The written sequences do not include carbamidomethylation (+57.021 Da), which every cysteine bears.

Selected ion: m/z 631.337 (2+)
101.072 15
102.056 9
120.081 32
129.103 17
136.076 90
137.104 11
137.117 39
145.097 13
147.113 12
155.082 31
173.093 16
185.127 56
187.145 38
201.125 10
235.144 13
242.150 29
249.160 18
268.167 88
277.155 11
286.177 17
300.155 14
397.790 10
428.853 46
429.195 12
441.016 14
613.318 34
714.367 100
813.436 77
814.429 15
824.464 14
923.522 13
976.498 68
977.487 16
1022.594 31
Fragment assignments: [(102.056, "immonium E"), (136.076, "immonium Y"), (145.097, "a2"), (155.082, "b2-H2O"), (173.093, "b2"), (185.127, "y1"), (201.125, "int VT"), (249.160, "int LY-CO"), (268.167, "b3-H2O"), (277.155, "int LY"), (286.177, "b3"), (300.155, "y2"), (429.195, "y3"), (613.318, "y5"), (714.367, "y6"), (813.436, "y7"), (976.498, "y8")]
Best match: ATLYVTAIEDR(+10)
Match confidence: confident
Formula: C49[13C]6H90N10[15N]4O19
Calculated monoisotopic mass: 1260.6589 Da
Matched intensity: 65%
Protein match: Protein arginine N-methyltransferase 1 (PRMT1, Q99873)
Order not shown by the fragments: A1-T2, A7-I8

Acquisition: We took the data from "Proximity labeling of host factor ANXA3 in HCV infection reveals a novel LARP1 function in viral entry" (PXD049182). Sample conditions: organism: Homo sapiens; hepatitis C virus; strain: Huh7.5; material: cell lysate streptavidin pull-down; extract: biotinylated proteins, streptavidin enrichment, in-gel trypsin digest. Enzyme: trypsin. MS/MS on Q Exactive, fragmentation by HCD.